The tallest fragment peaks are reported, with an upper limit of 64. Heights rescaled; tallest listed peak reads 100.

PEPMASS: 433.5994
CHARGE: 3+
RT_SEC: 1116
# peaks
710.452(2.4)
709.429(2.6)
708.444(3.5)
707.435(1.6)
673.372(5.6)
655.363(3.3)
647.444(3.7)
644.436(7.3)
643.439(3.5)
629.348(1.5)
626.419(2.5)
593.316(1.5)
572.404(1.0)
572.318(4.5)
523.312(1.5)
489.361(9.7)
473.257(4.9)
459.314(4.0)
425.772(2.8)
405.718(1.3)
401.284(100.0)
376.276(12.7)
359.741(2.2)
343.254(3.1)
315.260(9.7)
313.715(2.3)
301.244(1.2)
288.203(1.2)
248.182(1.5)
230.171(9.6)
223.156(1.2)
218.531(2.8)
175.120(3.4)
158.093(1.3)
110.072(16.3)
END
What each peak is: imm(H) (110.072) | intact tag (230.171) | y3++ (313.715) | y1 (376.276) | b5++ (405.718) | y2 (489.361) | y3 (626.419) | b4-H2O (655.363) | b4 (673.372)
First choice: [TMT6plex]-NVTEHLK[TMT6plex]
Confidence in the match: likely
Lower-ranked matches: [TMT6plex]-EQVSHLK[TMT6plex] - unlikely
Precursor neutral mass: 1297.776 Da

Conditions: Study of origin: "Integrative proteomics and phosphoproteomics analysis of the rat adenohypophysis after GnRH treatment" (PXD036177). The origin of the sample is Rattus norvegicus. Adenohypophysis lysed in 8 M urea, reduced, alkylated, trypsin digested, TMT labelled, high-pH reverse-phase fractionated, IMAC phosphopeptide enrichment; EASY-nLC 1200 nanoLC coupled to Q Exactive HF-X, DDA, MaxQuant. The sample: material: adenohypophysis; multiplexed conditions: negative control and GnRH (gonadorelin) treated. Digestion: trypsin. Fragmented using HCD.